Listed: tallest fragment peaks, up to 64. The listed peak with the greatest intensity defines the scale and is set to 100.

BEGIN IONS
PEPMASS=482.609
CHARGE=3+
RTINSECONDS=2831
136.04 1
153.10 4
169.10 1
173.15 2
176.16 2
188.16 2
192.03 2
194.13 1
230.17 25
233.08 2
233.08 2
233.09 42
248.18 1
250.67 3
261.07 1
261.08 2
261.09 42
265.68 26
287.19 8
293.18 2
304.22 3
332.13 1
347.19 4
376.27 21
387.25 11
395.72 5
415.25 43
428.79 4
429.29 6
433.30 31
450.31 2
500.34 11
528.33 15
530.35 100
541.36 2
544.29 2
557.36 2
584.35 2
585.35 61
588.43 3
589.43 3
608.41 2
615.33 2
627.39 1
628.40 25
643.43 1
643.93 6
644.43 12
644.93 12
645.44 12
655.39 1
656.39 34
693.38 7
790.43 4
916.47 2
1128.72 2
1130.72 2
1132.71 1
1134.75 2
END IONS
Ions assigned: 376.27 -> y_1 +K[TMT6plex], 433.30 -> y_2 +G, 530.35 -> y_3 +P, 265.68 -> y_3++, 693.38 -> y_4 +M[Dioxidation], 347.19 -> y_4++, 790.43 -> y_5 +P, 395.72 -> y_5++, 287.19 -> b_1 +[TMT6plex]-G, 415.25 -> b_2 +Q, 528.33 -> b_3 +I, 585.35 -> b_4 +G, 656.39 -> b_5 +A, 916.47 -> b_7 +PM[Dioxidation], 387.25 -> a_2, 500.34 -> a_3, 557.36 -> a_4, 628.40 -> a_5, 169.10 -> internal AP, 233.09 -> internal PM[Dioxidation]-CO, 261.09 -> internal PM[Dioxidation], 332.13 -> internal APM[Dioxidation], 230.17 -> intact tag
Putative peptide: [TMT6plex]-GQIGAPM[Dioxidation]PGK[TMT6plex]
Match confidence: 90%
Modifications: a TMT 6/10/11-plex tag on the N-terminus, dioxidation on M7 and a TMT 6/10/11-plex tag on K10; Theoretical neutral mass: 1444.8114 Da; Bonds covered: 9 of 9; Observed mass: 1444.805 Da; Order not shown by the fragments: none

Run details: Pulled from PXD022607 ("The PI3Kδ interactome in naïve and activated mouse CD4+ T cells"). The sample is from Mus musculus. Digestion enzyme: trypsin. Recorded with HCD fragmentation (instrument: Q Exactive Plus).